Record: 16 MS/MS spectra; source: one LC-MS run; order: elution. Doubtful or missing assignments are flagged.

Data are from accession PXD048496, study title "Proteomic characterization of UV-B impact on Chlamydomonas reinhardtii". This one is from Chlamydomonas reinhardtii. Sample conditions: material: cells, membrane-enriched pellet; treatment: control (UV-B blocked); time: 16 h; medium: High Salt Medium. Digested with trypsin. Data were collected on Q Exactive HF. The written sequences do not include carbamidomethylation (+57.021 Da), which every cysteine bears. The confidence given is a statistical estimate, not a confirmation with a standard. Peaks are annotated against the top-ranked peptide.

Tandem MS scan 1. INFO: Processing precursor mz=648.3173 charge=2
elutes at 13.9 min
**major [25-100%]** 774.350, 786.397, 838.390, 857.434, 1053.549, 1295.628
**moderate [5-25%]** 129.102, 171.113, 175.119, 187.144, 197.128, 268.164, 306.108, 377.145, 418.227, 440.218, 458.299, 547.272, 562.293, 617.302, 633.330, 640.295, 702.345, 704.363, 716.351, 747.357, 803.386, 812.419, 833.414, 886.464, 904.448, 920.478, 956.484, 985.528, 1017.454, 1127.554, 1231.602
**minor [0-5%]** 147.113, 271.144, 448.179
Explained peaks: y1 +K 147.113 | y4 +PTL 458.299 | b3 +[Formyl]-YGG 306.108 | b4 +A 377.145 | b5 +A 448.179 | y1-H2O 129.102 | parent 1295.628
Possible sequences:
1) [Formyl]-YGGAAM[Oxidation]KDPTLK: 0.40

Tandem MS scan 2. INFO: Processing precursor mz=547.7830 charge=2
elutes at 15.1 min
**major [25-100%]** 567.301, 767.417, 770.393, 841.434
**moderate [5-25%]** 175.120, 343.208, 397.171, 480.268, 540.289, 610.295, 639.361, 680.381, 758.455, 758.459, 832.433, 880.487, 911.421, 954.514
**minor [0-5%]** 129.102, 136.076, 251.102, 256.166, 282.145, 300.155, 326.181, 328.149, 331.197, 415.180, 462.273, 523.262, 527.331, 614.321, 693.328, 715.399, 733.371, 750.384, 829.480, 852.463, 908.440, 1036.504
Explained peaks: y1 +R 175.120 | y3 +PA 343.208 | y4 +H 480.268 | y5 +S 567.301 | y6 +I 680.381 | y7 +S 767.417 | y8 +I 880.487 | b3 +[Formyl]-EGI 328.149 | b4 +S 415.180 | y3-NH3 326.181 | y7-NH3 750.384 | b4-H2O 397.171 | a3 300.155
Possible sequences:
1) [Formyl]-EGISISHPAR: 0.85
Formula: C46H75N15O16 | Cleavages seen: 7 of 9 | Stretches of unproven order: E1-G2, P8-A9

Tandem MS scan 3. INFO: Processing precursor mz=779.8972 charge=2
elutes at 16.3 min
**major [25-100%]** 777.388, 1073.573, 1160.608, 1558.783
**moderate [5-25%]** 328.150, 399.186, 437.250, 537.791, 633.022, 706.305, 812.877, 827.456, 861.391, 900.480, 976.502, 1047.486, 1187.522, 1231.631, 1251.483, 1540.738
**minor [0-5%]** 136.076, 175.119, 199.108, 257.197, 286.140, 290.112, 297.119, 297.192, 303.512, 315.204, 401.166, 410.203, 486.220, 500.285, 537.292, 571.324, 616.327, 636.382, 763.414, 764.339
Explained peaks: y1 +R 175.119 | y3 +VY 437.250 | y7 777.388 | y10 +PAK 1073.573 | y10++ 537.292 | y11 +S 1160.608 | y12 +A 1231.631 | y12++ 616.327 | b2 +[Formyl]-VA 199.108 | b3 +E 328.150 | b4 +A 399.186 | b5 +S 486.220 | parent 1558.783 | internal PAK 297.192 | imm. Y 136.076
Possible sequences:
1) [Formyl]-VAEASPAKPAGDVYR: 0.85
Formula: C68H107N19O23 | Cleavages seen: 7 of 14 | Species: Chlamydomonas reinhardtii | Stretches of unproven order: V1-A2, P6-K8, P9-D12, V13-Y14

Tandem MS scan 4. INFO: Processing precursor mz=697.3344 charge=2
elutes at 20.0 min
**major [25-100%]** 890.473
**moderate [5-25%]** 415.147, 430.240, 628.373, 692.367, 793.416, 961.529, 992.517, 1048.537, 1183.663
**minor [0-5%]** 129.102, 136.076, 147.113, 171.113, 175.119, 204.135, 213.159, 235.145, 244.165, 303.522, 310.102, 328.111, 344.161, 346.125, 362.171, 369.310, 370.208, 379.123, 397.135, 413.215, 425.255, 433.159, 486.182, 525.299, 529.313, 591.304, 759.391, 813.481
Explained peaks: y1 +R 175.119 | y4 +PGT 430.240 | y5 +V 529.313 | y6 +Y 692.367 | y7 +T 793.416 | y8 +P 890.473 | y9 +A 961.529 | y10 +S 1048.537 | b3 +[Formyl]-STE 346.125 | b4 +S 433.159 | y4-NH3 413.215 | b3-H2O 328.111 | b4-H2O 415.147 | b5-H2O 486.182 | internal PTY-H2O 344.161 | internal PTY 362.171 | imm. Y 136.076
Possible sequences:
1) [Formyl]-STESAPTYVPGTR: 0.85
Formula: C59H92N16O23 | Cleavages seen: 8 of 12 | Species: Chlamydomonas reinhardtii | Stretches of unproven order: S1-E3, P10-T12

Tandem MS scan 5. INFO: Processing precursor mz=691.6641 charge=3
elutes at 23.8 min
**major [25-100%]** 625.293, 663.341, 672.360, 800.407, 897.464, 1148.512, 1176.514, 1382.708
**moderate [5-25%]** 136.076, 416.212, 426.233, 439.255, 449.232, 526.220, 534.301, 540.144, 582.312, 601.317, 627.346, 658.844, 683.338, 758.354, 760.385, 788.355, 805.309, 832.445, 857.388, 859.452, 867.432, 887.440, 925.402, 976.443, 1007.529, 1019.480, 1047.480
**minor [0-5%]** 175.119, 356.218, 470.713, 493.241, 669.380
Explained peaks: y1 +R 175.119 | y5 601.317 | y6 +A 672.360 | y7 +Q 800.407 | y8 +P 897.464 | y8++ 449.232 | b4 526.220 | b5 +V 625.293 | b6 +Y 788.355 | b8 +ST 976.443 | b9 +A 1047.480 | b10 +E 1176.514 | b7-H2O 857.388 | a9 1019.480 | a10 1148.512 | imm. Y 136.076
Possible sequences:
1) [Formyl]-ERPDVYSTAEPQAAFHAR: 0.40

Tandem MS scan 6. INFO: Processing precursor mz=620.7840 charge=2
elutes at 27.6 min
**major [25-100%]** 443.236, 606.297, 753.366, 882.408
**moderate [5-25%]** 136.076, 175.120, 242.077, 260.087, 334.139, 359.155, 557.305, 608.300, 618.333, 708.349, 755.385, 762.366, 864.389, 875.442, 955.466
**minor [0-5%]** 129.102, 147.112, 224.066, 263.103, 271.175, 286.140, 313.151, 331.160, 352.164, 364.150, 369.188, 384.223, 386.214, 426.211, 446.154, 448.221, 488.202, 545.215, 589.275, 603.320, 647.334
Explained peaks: y1 +R 175.120 | y3 +PN 386.214 | y4 +G 443.236 | y5 +Y 606.297 | y6 +F 753.366 | y7 +E 882.408 | b3 +[Formyl]-SSG 260.087 | b4 +V 359.155 | b5 +E 488.202 | y3-NH3 369.188 | y4-NH3 426.211 | y5-NH3 589.275 | b3-H2O 242.077 | a4 331.160 | internal GVE 286.140 | imm. Y 136.076
Possible sequences:
1) [Formyl]-SSGVEFYGPNR: 0.90
Formula: C54H77N15O19 | Cleavages seen: 7 of 10 | Stretches of unproven order: S1-G3, P9-N10

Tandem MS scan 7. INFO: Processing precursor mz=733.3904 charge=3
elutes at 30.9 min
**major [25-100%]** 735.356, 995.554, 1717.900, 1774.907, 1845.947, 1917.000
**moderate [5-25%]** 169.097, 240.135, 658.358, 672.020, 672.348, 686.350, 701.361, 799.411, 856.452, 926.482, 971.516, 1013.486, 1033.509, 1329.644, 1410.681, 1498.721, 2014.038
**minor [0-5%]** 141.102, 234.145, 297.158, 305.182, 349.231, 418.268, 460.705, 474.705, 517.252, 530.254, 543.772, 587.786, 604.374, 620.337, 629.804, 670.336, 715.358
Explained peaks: y2 +SK 234.145 | y3 +A 305.182 | y4 +I 418.268 | y6 +SV 604.374 | y17 1717.900 | y18 +G 1774.907 | y19 +A 1845.947 | y20 +A 1917.000 | y21 +P 2014.038 | y21+++ 672.020 | internal PA-CO 141.102 | internal PA 169.097 | internal PAA 240.135 | internal PAAG 297.158 | y21+++ M+1 672.348
Possible sequences:
1) ALPAAGPD[Dehydrated]GVRPPSPNDSVIASK: 0.15
2) ALPAAGPDGVRPPSPND[Dehydrated]SVIASK: 0.15
3) ALPAAGPDGVRPPS[Dehydrated]PNDSVIASK: 0.05
These differ only in where the modification sits.

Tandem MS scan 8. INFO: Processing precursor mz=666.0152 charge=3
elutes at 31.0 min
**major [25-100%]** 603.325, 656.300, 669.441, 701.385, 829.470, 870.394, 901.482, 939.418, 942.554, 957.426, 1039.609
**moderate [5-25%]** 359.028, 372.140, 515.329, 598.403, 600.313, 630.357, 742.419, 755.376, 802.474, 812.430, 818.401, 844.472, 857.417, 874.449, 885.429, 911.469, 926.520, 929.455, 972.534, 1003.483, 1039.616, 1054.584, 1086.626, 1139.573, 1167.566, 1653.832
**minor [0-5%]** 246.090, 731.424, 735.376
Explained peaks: y5 598.403 | y6 +A 669.441 | y7 +C 829.470 | y8 +L 942.554 | y9 +P 1039.609 | b5 656.300 | b6 +V 755.376 | b7 +D 870.394 | b8 +S 957.426 | b10 +PL 1167.566 | b8-H2O 939.418 | b14-H2O++ 818.401 | a10 1139.573
Possible sequences:
1) [Formyl]-VRQEDVDSPLCAVRPVK: 0.60

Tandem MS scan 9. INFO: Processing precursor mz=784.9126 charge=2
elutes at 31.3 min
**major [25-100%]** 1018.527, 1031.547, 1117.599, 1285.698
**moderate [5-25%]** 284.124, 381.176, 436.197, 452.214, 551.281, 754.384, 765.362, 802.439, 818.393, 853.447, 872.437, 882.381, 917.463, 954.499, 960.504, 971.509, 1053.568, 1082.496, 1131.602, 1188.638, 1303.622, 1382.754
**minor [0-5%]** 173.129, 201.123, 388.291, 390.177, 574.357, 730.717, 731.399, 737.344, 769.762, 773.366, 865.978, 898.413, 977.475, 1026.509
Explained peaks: y3 +KLK 388.291 | y5 +AD 574.357 | y9 1018.527 | y10 +V 1117.599 | y11 +A 1188.638 | y12 +P 1285.698 | y13 +P 1382.754 | b3 +[Formyl]-TGP 284.124 | b4 +P 381.176 | b5 +A 452.214 | b6 +V 551.281 | internal VT-CO 173.129 | internal VT 201.123
Possible sequences:
1) [Formyl]-TGPPAVTVEDADKLK: 0.85
Formula: C68H113N17O25 | Cleavages seen: 7 of 14 | Species: Chlamydomonas reinhardtii | Stretches of unproven order: T1-G2, T7-D10, A11-D12, K13-K15

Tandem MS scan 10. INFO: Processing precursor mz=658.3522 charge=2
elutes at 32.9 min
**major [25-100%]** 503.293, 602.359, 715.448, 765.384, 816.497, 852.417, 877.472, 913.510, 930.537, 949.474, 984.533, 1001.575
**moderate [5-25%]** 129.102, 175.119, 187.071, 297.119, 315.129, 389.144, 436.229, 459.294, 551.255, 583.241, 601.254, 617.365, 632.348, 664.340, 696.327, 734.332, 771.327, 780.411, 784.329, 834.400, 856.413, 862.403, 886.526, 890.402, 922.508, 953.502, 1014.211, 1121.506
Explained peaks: y1 +R 175.119 | y4 +TNI 503.293 | y5 +V 602.359 | y6 +L 715.448 | y7 +T 816.497 | y8 +N 930.537 | y9 +A 1001.575 | b2 +[Formyl]-GT 187.071 | b3 +Q 315.129 | b6 +ANT 601.254 | y8-NH3 913.510 | b3-H2O 297.119 | b6-H2O 583.241 | b7-H2O 696.327
Possible sequences:
1) [Formyl]-GTQANTLVTNIR: 0.80

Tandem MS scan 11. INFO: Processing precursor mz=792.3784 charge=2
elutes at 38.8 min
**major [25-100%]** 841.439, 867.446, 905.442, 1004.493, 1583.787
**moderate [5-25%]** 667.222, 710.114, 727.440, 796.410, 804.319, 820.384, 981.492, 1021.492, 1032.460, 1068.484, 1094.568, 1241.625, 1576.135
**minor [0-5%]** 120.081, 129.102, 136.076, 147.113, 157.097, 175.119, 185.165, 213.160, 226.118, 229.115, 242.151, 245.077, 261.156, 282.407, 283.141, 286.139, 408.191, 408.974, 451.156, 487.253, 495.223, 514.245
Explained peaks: y1 +K 147.113 | y4 +GGM[Oxidation] 408.191 | y5 +S 495.223 | y9 905.442 | b2 +GV 157.097 | b3 +E 286.139 | b5 +DL 514.245 | y9-CH4SO 841.439 | a2 129.102 | imm. Y 136.076
Possible sequences:
1) GVEDLYPAELSGGM[Oxidation]K via the M+2 peak: 0.99
Formula: C68H108N16O25S | Cleavages seen: 7 of 14 | Species: Chlamydomonas reinhardtii | Stretches of unproven order: G1-V2, D4-L5, P7-L10, G12-M14

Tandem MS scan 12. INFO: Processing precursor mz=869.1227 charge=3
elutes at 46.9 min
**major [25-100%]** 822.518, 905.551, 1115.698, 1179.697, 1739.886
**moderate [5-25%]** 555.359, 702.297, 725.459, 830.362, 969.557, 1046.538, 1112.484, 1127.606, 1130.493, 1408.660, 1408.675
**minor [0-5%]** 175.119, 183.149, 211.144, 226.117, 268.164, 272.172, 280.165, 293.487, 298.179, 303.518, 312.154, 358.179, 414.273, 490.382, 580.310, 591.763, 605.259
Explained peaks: y1 +R 175.119 | y2 +P 272.172 | y5 +VAI 555.359 | y7 +GI 725.459 | y8 +P 822.518 | y9 +M[Oxidation] 969.557 | y11 +PI 1179.697 | b3 +GAP 226.117 | b9 830.362 | y9-CH4SO 905.551 | y11-CH4SO 1115.698 | b15-H2O 1408.660 | internal PL-CO 183.149 | internal PL 211.144 | internal PGI 268.164 | internal PIM[Oxidation] 358.179
Possible sequences:
1) GAPAGSHDHPTTPLSPIM[Oxidation]PGIVAIPR: 0.90
Formula: C115H185N33O34S | Cleavages seen: 9 of 25 | Species: Chlamydomonas reinhardtii | Stretches of unproven order: G1-P3, A4-H9, P10-S15, P16-I17, G20-I21, V22-I24

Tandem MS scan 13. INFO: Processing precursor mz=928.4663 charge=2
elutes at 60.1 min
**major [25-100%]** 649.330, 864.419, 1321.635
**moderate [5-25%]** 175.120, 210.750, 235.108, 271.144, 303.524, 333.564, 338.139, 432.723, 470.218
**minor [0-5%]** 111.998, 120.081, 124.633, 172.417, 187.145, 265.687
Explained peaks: y1 +R 175.120 | y5 649.330 | y7 +SQ 864.419 | y12 1321.635 | b2 +AY 235.108 | imm. F 120.081
Possible sequences:
1) AYVSLSDAALSQPFTER via the M+1 peak: 0.90
Formula: C82H127N21O28 | Cleavages seen: 5 of 16 | Stretches of unproven order: A1-Y2, V3-L5, S6-L10, S11-Q12, P13-E16

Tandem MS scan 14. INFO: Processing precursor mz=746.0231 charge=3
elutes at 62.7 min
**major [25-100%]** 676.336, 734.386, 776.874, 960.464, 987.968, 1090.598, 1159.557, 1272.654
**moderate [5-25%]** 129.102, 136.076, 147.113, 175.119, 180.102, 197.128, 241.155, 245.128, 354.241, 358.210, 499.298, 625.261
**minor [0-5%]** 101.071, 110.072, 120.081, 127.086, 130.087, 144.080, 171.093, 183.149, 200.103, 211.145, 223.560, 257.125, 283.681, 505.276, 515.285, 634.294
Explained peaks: y1 +K 147.113 | y5 676.336 | y7 +FH 960.464 | y9 +AQ 1159.557 | y10 +I 1272.654 | y16++ 987.968 | y1-H2O 129.102 | y1-NH3 130.087 | b2-CH4SO 197.128 | internal AQ 200.103 | internal PF 245.128 | internal QQ 257.125 | internal PFI 358.210 | imm. Q 101.071 | imm. H 110.072 | imm. F 120.081
Possible sequences:
1) LM[Oxidation]DDDPFIIAQFHCQQLK via the M+1 peak: 0.90
Formula: C99H151N25O30S2 | Cleavages seen: 6 of 17 | Species: Chlamydomonas reinhardtii | Stretches of unproven order: L1-M2, D3-I8, A10-Q11, F12-H13, C14-L17

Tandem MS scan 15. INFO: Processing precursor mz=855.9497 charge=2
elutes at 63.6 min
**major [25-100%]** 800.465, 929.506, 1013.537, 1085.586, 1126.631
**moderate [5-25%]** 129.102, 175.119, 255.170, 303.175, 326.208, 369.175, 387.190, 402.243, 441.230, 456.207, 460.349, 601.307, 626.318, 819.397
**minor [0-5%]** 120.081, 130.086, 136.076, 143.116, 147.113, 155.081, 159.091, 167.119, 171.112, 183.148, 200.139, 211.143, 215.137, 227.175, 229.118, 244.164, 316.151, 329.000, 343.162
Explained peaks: y1 +R 175.119 | y2 +Q 303.175 | y3 +V 402.243 | y7 800.465 | y8 +E 929.506 | y10 +GV 1085.586 | b2 +[Formyl]-LI 255.170 | b3 +A 326.208 | b4 +D 441.230 | b6 +NA 626.318 | a2 227.175 | internal VE 229.118 | internal GVEG 343.162
Possible sequences:
1) [Formyl]-LIADNAGVEGEVIVQR: 0.90
Formula: C73H123N21O26 | Cleavages seen: 9 of 15 | Stretches of unproven order: L1-I2, N5-A6, G7-V8, G10-I13

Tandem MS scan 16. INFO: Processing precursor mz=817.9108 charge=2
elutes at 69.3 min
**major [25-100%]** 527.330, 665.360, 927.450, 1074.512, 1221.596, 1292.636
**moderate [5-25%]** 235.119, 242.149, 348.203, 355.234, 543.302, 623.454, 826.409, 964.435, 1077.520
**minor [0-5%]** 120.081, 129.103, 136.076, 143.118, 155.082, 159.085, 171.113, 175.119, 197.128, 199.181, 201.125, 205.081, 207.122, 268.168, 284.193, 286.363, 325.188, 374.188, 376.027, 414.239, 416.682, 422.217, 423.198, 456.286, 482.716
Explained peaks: y1 +R 175.119 | y4 +PLA 456.286 | y5 +A 527.330 | y8 +D[Dehydrated]SD 826.409 | y9 +T 927.450 | y10 +F 1074.512 | y11 +F 1221.596 | y12 +A 1292.636 | b2 +GL 171.113 | b3 +A 242.149 | b5 +TA 414.239 | b4-H2O 325.188 | b6-H2O 543.302 | a2 143.118 | imm. F 120.081
Possible sequences:
1) GLATAFFTD[Dehydrated]SDAPLAR: 0.40
2) GLATAFFTDSD[Dehydrated]APLAR: 0.40
3) GLATAFFTDS[Dehydrated]DAPLAR: 0.10
These differ only in where the modification sits.
Species: Chlamydomonas reinhardtii